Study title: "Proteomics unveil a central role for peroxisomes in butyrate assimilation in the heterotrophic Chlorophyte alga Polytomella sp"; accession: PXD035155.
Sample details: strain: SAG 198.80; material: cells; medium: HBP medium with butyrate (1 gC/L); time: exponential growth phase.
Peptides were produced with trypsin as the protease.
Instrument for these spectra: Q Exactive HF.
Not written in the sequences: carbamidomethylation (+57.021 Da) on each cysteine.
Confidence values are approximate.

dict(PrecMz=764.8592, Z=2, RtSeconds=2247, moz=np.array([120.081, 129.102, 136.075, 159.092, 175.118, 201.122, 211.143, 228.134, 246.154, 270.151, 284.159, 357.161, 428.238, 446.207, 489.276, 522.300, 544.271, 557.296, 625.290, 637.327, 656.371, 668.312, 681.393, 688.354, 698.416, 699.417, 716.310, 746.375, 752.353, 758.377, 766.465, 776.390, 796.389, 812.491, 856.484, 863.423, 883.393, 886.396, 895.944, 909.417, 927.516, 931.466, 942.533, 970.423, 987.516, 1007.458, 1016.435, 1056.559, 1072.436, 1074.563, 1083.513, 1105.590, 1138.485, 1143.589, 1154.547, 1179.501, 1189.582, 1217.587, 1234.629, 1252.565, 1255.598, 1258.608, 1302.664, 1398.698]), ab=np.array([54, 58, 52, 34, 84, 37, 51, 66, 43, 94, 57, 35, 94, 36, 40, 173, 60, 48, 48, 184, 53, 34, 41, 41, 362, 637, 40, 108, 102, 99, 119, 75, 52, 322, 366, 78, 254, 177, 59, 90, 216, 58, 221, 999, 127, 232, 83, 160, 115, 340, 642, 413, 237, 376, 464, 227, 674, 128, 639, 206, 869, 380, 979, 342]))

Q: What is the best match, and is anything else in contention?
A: LCTALSMDDVTFR
Estimated confidence: high
Alternatives: n/a

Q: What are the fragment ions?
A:
120.081 → immonium F
175.118 → y1
357.161 → b3-H2O
446.207 → b4
522.300 → y4
637.327 → y5
752.353 → y6
883.393 → y7
970.423 → y8
1083.513 → y9
1154.547 → y10
1255.598 → y11

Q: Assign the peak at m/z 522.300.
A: Identity of m/z 522.300: y4 - the last 4 residues (VTFR), charge 1+.

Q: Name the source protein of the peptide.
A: HotDog ACOT-type domain-containing protein (PPAR00522_LOCUS14654, A0A7S0V8N1, Polytomella parva), residues 402 to 414.

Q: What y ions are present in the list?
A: y1, y4, y5, y6, y7, y8, y9, y10 and y11.